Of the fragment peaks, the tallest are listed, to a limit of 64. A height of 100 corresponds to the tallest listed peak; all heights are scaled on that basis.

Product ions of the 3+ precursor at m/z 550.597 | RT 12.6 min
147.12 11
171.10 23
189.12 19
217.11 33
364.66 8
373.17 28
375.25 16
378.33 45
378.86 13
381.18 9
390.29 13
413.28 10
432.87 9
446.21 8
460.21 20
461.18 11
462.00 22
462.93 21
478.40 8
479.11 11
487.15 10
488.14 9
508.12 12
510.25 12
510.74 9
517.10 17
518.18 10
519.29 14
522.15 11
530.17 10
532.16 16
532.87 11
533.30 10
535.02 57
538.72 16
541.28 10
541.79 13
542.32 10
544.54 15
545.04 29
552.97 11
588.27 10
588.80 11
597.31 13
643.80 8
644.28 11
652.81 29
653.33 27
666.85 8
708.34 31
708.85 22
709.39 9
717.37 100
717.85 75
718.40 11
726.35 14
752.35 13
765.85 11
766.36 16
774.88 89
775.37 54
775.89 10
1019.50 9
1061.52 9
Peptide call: TDEERPPVEHSPEK, confident
Modifications: none
Theoretical neutral mass: 1648.7693 Da
Intensity explained: 39%
Bond coverage: 11 of 13
From protein: Transcription elongation factor A protein-like 1 (TCEAL1, Q15170)
Protein's organism: Homo sapiens
Ion assignments:
mz,ion
147.12,y1
189.12,a2
217.11,b2
364.66,b6^2
373.17,y3
413.28,y7^2 or b7^2
460.21,y4
462.00,y8^2
510.25,y9^2
517.10,y13^3
588.27,y10^2
597.31,y5
652.81,y11^2
708.34,y6-18 or y12-18^2
717.37,y12^2
726.35,y6
752.35,b13^2
774.88,y13^2
1019.50,y9

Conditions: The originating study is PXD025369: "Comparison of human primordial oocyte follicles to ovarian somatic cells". The origin of the sample is Homo sapiens. Conditions of this sample: clinical group: ovarian surgery patients. Cleaved with trypsin. The peptide ions were fragmented by HCD; the mass spectrometer was Orbitrap Eclipse. Low-resolution MS/MS; allow 0.5 m/z on fragment masses.